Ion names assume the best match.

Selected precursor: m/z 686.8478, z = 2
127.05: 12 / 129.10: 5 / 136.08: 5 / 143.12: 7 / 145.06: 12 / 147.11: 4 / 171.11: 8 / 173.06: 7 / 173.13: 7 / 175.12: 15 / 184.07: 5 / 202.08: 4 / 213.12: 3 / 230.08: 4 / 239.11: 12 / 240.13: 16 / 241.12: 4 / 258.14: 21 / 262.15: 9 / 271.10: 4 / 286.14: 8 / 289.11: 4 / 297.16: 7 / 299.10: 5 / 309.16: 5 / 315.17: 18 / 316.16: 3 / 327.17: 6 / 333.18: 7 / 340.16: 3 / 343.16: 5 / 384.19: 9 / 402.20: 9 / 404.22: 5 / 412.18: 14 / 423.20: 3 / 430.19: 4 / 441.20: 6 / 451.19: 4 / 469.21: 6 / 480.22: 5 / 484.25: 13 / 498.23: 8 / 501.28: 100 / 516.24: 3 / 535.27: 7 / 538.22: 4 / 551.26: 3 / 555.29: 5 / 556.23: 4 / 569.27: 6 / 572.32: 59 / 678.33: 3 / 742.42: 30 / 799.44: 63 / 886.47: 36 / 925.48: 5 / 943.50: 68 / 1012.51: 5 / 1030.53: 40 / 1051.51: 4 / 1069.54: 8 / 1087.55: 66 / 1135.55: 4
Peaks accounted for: 501.28 -> y5 | 943.50 -> y11 | 1087.55 -> y13 | 799.44 -> y9 | 572.32 -> y6 | 1030.53 -> y12 | 886.47 -> y10 | 742.42 -> y8 | 258.14 -> a3 | 315.17 -> a4 | 240.13 -> internal APA | 175.12 -> y1 | 412.18 -> b5-18 | 484.25 -> y5-17 | 145.06 -> a2 | 262.15 -> y2 | 402.20 -> a5 | 171.11 -> internal GI | 286.14 -> b3 | 1069.54 -> y13-18 | 143.12 -> internal GI-28 | 173.06 -> b2 | 333.18 -> y3 | 535.27 -> y13-18^2+ | 469.21 -> b6-18 | 327.17 -> internal PAAS | 184.07 -> internal GSG-18 | 1012.51 -> y12-18 | 343.16 -> b4 | 555.29 -> y6-17 | 404.22 -> y4 | 925.48 -> y11-18 | 289.11 -> internal GSGS | 556.23 -> b7-18 | 202.08 -> internal GSG | 430.19 -> b5 | 316.16 -> y3-17 | 678.33 -> p-17^2+
Candidate peptides:
- N(deam)GIGSGSGGLAPAASR, 98%
Elemental formula: C55H93N19O22; Matched intensity: 83%; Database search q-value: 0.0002; Order taken from the database: N1-G2, G9-L10

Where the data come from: In terms of species, the sample is from Drosophila melanogaster. Digestion enzyme: trypsin. Spectra from Q Exactive, fragmentation method HCD.